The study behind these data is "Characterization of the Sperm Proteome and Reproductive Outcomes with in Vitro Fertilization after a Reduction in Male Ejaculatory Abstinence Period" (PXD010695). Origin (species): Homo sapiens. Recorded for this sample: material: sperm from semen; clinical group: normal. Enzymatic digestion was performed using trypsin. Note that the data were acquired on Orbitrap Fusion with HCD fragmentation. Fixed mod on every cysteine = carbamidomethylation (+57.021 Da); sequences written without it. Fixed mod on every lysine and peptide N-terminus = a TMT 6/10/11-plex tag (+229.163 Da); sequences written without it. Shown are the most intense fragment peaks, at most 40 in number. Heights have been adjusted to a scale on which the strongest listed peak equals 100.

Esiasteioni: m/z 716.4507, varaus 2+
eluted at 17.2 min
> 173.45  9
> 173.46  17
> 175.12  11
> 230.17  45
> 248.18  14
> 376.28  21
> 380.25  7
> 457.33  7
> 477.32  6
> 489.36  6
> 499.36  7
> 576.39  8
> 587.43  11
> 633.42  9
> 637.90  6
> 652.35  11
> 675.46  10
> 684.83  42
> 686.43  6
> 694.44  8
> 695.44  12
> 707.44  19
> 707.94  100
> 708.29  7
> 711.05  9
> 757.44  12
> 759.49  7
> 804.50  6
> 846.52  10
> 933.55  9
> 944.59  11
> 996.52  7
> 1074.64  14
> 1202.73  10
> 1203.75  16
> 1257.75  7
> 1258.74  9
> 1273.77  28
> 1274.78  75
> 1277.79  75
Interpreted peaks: 376.28 y1 +K; 477.32 y2 +T; 576.39 y3 +V; 675.46 y4 +V; 804.50 y5 +E; 933.55 y6 +E; 499.36 b2 +LR; 757.44 b4 +EE; 707.44 precursor-H2O++; 707.94 precursor-NH3++; 230.17 cleaved tag
Likeliest peptide: LREEVVTK [0.99]
Modified residues: only the fixed ones
Molecular formula: C58[13C]8H116N14[15N]2O18
Calculated mass: 1430.8863 Da
Precursor mass error: +0.4 ppm
Intensity explained: 35%
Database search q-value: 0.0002
Protein: Ras GTPase-activating-like protein IQGAP2 (IQGAP2, Q13576)
Residues: 807-814
Species: Homo sapiens
Order not fixed by the main ion series: L1-R2